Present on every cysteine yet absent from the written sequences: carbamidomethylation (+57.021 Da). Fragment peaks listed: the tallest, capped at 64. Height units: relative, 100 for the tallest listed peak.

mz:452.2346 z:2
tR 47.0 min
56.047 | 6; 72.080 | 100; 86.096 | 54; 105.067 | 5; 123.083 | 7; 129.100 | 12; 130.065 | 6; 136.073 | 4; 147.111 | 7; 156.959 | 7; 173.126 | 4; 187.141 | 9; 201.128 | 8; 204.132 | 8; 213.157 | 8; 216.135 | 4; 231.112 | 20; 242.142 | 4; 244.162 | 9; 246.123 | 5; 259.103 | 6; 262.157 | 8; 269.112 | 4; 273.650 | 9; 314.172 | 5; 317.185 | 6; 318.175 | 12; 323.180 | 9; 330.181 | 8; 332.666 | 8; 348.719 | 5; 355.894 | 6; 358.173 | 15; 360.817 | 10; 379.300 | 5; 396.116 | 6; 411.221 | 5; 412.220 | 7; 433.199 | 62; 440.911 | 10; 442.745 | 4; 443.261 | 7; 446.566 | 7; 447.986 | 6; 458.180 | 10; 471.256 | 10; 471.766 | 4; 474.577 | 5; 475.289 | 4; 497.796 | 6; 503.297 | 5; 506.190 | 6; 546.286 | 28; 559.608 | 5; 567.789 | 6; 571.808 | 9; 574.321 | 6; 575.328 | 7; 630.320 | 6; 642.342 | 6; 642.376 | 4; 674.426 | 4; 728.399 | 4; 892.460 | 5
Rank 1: [Gln->pyro-Glu]-QFVIDGNK, very high
Modifications: cyclisation to pyroglutamate on the N-terminus
Elemental formula: C41H62N10O13
Monoisotopic mass: 902.4498 Da
Explained intensity: 57%
Cleavages seen: 5 of 7
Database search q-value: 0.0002
Fragment ions: 72.08 is imm(V); 86.10 is imm(L/I); 129.10 is y1-H2O; 147.11 is y1; 213.16 is internal VI; 231.11 is a2; 259.10 is b2; 273.65 is y5^2; 314.17 is y6-H2O^2; 318.18 is y3; 323.18 is y6^2; 330.18 is a3; 358.17 is b3; 433.20 is y4; 443.26 is a4; 471.26 is b4; 546.29 is y5

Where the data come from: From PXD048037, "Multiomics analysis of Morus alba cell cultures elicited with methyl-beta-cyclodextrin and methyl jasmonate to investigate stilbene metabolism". Species sampled: Morus alba. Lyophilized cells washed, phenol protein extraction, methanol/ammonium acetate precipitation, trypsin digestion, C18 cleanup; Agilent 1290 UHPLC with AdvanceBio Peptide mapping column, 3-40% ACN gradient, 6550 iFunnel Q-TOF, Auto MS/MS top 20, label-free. The sample: material: suspension culture cells; extract: total protein, phenol extraction, tryptic digest; time: 24 h. Enzymatic digestion was performed using trypsin. For these measurements the instrument was 6550 iFunnel Q-TOF LC/MS and fragmentation was done by CID.